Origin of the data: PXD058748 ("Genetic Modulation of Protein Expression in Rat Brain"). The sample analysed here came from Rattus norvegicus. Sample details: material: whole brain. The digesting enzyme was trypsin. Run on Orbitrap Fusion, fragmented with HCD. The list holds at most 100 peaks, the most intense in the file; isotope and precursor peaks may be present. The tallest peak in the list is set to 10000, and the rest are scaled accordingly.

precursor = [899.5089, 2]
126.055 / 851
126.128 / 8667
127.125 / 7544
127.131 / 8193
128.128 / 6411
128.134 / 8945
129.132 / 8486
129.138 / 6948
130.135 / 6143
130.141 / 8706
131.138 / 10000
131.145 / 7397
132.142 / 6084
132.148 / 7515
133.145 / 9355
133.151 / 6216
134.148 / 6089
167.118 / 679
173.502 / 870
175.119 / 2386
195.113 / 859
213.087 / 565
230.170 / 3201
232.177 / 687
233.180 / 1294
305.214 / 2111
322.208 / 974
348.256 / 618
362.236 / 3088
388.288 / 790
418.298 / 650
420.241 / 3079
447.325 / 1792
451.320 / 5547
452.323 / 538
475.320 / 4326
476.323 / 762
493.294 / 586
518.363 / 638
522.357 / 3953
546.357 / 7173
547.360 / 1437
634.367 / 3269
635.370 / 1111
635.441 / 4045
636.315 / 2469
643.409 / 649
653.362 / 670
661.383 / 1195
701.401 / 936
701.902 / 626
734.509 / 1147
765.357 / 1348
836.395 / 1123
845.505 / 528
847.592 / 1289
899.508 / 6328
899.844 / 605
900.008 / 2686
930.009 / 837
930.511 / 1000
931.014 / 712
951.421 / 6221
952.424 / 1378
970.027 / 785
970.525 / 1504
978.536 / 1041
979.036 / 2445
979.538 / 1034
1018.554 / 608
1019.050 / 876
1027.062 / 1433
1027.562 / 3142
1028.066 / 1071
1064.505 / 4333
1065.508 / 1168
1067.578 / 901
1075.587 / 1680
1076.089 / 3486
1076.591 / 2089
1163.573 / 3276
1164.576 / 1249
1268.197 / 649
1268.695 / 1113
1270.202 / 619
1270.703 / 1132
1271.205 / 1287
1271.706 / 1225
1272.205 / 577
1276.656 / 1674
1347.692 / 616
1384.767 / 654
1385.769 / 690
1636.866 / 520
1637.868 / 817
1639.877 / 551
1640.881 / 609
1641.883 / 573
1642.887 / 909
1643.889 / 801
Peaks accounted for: 451.320 is y1 +K[TMTpro], 522.357 is y2 +A, 635.441 is y3 +L, 734.509 is y4 +V, 847.592 is y5 +L, 420.241 is b1 +[TMTpro]-D, 636.315 is b3 +TD, 765.357 is b4 +E, 836.395 is b5 +A, 951.421 is b6 +D, 1064.505 is b7 +L, 1163.573 is b8 +V, 1276.656 is b9 +L, 1347.692 is b10 +A, 493.294 is a2, 899.508 is p 2+, 305.214 is tag ion, 126.128 is reporter, 127.125 is reporter, 127.131 is reporter, 128.128 is reporter, 128.134 is reporter, 129.132 is reporter, 129.138 is reporter, 130.135 is reporter, 130.141 is reporter, 131.138 is reporter, 131.145 is reporter, 132.142 is reporter, 132.148 is reporter, 133.145 is reporter, 133.151 is reporter, 134.148 is reporter, 452.323 is y1 iso1, 900.008 is p 2+ iso1, 952.424 is b6 iso1, 1065.508 is b7 iso1, 1164.576 is b8 iso1
Peptide: [TMTpro]-DTDEADLVLAK[TMTpro]
How sure: 99%
Modified residues: a TMTpro tag on the N-terminus and a TMTpro tag on K11; Calculated monoisotopic mass: 1797.0017 Da; Error: +0.9 ppm; Share of listed intensity explained: 69%; Protein: Cbx5 protein (Cbx5, B2RYU7); Position in protein: 144-154; Organism: Rattus norvegicus; Stretches of unproven order: T2-D3